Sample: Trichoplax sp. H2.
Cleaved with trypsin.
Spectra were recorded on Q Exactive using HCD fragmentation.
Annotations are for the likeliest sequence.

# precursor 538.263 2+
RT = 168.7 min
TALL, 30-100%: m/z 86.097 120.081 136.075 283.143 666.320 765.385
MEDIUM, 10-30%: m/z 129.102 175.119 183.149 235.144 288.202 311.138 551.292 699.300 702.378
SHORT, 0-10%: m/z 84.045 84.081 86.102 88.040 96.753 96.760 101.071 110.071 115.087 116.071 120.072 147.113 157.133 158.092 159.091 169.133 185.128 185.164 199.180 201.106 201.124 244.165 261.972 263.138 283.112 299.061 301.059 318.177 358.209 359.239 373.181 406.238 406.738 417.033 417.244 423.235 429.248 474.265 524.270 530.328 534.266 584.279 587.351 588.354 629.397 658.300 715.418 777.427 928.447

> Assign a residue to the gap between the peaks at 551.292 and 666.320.
Delta = 115.028; match: aspartate (D) (residue mass 115.027).

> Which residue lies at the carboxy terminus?
R, arginine.

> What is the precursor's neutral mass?
Neutral mass: 1074.511 Da; formula: (m/z − 1.00728) × 2.

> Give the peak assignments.
175.119	y_1 +R
423.235	y_3 +FT
551.292	y_4 +Q
666.320	y_5 +D
765.385	y_6 +V
928.447	y_7 +Y
311.138	b_2 +FY
158.092	y_1-NH3
534.266	y_4-NH3
283.143	a_2
235.144	internal-YV-CO
263.138	internal-YV
84.045	immonium Q-NH3
88.040	immonium D
101.071	immonium Q
120.081	immonium F
136.075	immonium Y

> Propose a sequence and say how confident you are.
FYVDQFTR
Estimated confidence: 99%
Alternative assignments: none found
Probably mixed in: SREPNDPIDIDLAR (3+, m/z 537.61): y_3 359.239, b_3 373.181, y_4 474.265, b_5 584.279, y_5 587.351, b_6 699.300, y_6 702.378